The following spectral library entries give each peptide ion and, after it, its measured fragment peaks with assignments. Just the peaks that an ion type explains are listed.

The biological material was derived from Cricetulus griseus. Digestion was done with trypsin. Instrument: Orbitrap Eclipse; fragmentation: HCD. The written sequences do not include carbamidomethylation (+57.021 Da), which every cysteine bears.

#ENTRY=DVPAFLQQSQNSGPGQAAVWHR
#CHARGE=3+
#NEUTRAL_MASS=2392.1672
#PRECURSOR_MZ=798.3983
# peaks
169.10 | 373 = int(PA) / 175.12 | 236 = y1 / 187.11 | 861 = a2 / 215.10 | 192 = b2 / 242.15 | 84 = int(LQ) / 283.14 | 101 = int(PGQ)
312.18 | 239 = y2 / 316.17 | 404 = int(PAF) / 383.19 | 95 = b4 / 429.25 | 203 = int(PAFL) / 498.26 | 505 = y3 / 511.27 | 397 = y9 2+
539.78 | 208 = y10 2+ / 557.31 | 249 = int(PAFLQ) / 583.30 | 105 = y11 2+ / 597.33 | 270 = y4 / 668.36 | 417 = y5 / 685.37 | 196 = int(PAFLQQ)
727.03 | 999 = y20 3+ / 739.40 | 487 = y6 / 747.86 | 283 = y14 2+ / 803.38 | 199 = y15-NH3 2+ / 811.89 | 232 = y15 2+ / 866.92 | 127 = y16-H2O 2+
867.41 | 277 = y16-NH3 2+ / 875.92 | 308 = y16 2+ / 924.47 | 203 = y8 / 932.46 | 430 = y17 2+ / 997.49 | 148 = y18-NH3 2+ / 1006.00 | 482 = y18 2+
1021.53 | 383 = y9 / 1041.52 | 242 = y19 2+ / 1042.02 | 338 = y19 2+ isotope / 1078.55 | 304 = y10 / 1081.54 | 123 = y20-NH3 2+ / 1090.04 | 924 = y20 2+
1165.58 | 173 = y11 / 1279.63 | 126 = y12 / 1494.72 | 116 = y14
Confidence in the match: 99%

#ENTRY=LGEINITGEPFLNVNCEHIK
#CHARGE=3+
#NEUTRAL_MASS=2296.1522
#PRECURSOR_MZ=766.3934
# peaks
171.11 | 259 = b2 / 187.07 | 110 = int(GE) / 197.13 | 77 = int(IT-H2O) / 200.14 | 195 = int(IN-CO) / 215.14 | 105 = int(IT) / 217.13 | 155 = int(PF-CO)
228.13 | 302 = int(IN) / 245.13 | 149 = int(PF) / 260.20 | 68 = y2 / 272.16 | 90 = a3 / 288.12 | 131 = int(TGE) / 300.16 | 821 = b3
358.21 | 83 = int(PFL) / 385.25 | 167 = a4 / 397.26 | 120 = y3 / 413.24 | 141 = b4 / 414.20 | 129 = int(GEIN) / 472.26 | 92 = int(PFLN)
510.26 | 227 = b5-NH3 / 527.28 | 201 = b5 / 563.79 | 80 = y9 2+ / 623.34 | 80 = b6-NH3 / 640.37 | 158 = b6 / 677.34 | 157 = y11-NH3 2+
685.85 | 999 = y11 2+ / 778.88 | 165 = y13 2+ / 800.37 | 658 = y6 / 820.90 | 122 = y14-NH3 2+ / 829.41 | 439 = y14 2+ / 885.95 | 149 = y15 2+
899.44 | 351 = y7 / 910.45 | 95 = b9-NH3 / 927.48 | 292 = b9 / 942.97 | 176 = y16 2+ / 943.47 | 238 = y16 2+ isotope / 996.46 | 96 = y8-NH3
1013.49 | 852 = y8 / 1108.55 | 92 = y9-H2O / 1126.57 | 355 = y9 / 1171.60 | 169 = b11 / 1273.64 | 106 = y10 / 1353.67 | 94 = y11-NH3
1370.69 | 703 = y11 / 1556.75 | 113 = y13 / 1657.80 | 96 = y14
Confidence in the match: 99%

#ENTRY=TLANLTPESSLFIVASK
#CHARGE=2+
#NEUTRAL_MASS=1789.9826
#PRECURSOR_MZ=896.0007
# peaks
186.09 | 53 = int(AN) / 187.14 | 123 = a2 / 200.14 | 21 = int(NL-CO) / 201.12 | 24 = int(SL) / 215.14 | 151 = b2 / 228.13 | 44 = int(NL)
234.15 | 31 = y2 / 268.17 | 21 = b3-H2O / 286.18 | 47 = b3 / 299.17 | 71 = int(LAN) / 305.18 | 60 = y3 / 311.17 | 24 = int(NLT-H2O)
329.18 | 38 = int(NLT) / 382.21 | 54 = b4-H2O / 383.19 | 47 = b4-NH3 / 400.22 | 134 = b4 / 404.25 | 62 = y4 / 485.31 | 38 = a5
495.29 | 39 = b5-H2O / 496.28 | 48 = b5-NH3 / 513.30 | 104 = b5 / 517.33 | 47 = y5 / 589.33 | 52 = y11 2+ / 596.34 | 62 = b6-H2O
597.33 | 68 = b6-NH3 / 614.35 | 77 = b6 / 639.85 | 20 = y12 2+ / 661.32 | 52 = int(PESSLF) / 664.40 | 34 = y6 / 864.52 | 23 = y8
886.99 | 25 = parent-H2O 2+ / 887.49 | 41 = parent-NH3 2+ / 951.55 | 45 = y9 / 1080.59 | 22 = y10 / 1159.64 | 24 = y11-H2O / 1177.65 | 999 = y11
1278.69 | 349 = y12 / 1391.78 | 62 = y13 / 1505.82 | 39 = y14 / 1576.85 | 34 = y15
Confidence in the match: 99%

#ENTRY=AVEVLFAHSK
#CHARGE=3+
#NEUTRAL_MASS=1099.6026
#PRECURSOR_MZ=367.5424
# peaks
110.07 | 176 = imm H / 120.08 | 346 = imm F / 129.10 | 82 = y1-H2O / 130.09 | 38 = y1-NH3 / 143.12 | 999 = a2 / 147.11 | 78 = y1
171.11 | 236 = b2 / 181.11 | 46 = int(AH-CO) / 185.17 | 110 = int(VL-CO) / 201.12 | 709 = int(VE-CO) / 209.10 | 153 = int(AH) / 211.11 | 80 = int(VE-H2O)
213.16 | 37 = int(VL) / 216.13 | 30 = y2-H2O / 225.10 | 120 = int(HS) / 229.12 | 277 = int(VE) / 233.17 | 104 = int(LF-CO) / 234.15 | 155 = y2
261.16 | 40 = int(LF) / 295.16 | 56 = y5 2+ / 296.14 | 64 = int(AHS) / 300.16 | 48 = b3 / 351.70 | 72 = y6 2+ / 353.19 | 140 = y3-H2O
356.17 | 179 = int(FAH) / 371.20 | 309 = y3 / 424.23 | 78 = y4-H2O / 442.24 | 372 = y4 / 443.20 | 72 = int(FAHS) / 456.75 | 42 = y8-H2O 2+
469.26 | 74 = int(LFAH) / 571.30 | 85 = y5-H2O / 589.31 | 587 = y5 / 684.38 | 62 = y6-H2O / 702.39 | 430 = y6 / 801.46 | 55 = y7
Confidence in the match: 99%

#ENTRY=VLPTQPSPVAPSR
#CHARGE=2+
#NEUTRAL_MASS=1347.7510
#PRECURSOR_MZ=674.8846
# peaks
171.11 | 31 = int(VA) / 175.12 | 15 = y1 / 181.10 | 41 = int(PT-H2O) / 185.17 | 91 = a2 / 199.11 | 57 = int(PT) / 213.16 | 43 = b2
230.11 | 24 = int(TQ) / 309.16 | 258 = int(PTQ-H2O) / 313.69 | 24 = y6 2+ / 327.17 | 207 = int(PTQ) / 357.20 | 11 = y7 2+ / 359.20 | 74 = y3
405.73 | 36 = y8 2+ / 430.24 | 50 = y4 / 440.25 | 12 = int(LPTQ) / 460.75 | 92 = y9-H2O 2+ / 469.76 | 37 = y9 2+ / 511.25 | 15 = int(PTQPS)
511.33 | 12 = a5 / 521.31 | 14 = b5-H2O / 539.32 | 23 = b5 / 559.80 | 51 = y11-H2O 2+ / 560.30 | 55 = y11-NH3 2+ / 568.81 | 492 = y11 2+
625.35 | 42 = y12 2+ / 626.36 | 88 = y6 / 713.40 | 46 = y7 / 792.44 | 13 = y8-H2O / 810.45 | 999 = y8 / 921.48 | 26 = y9-NH3
938.51 | 83 = y9 / 1039.56 | 62 = y10 / 1136.61 | 187 = y11
Confidence in the match: 99%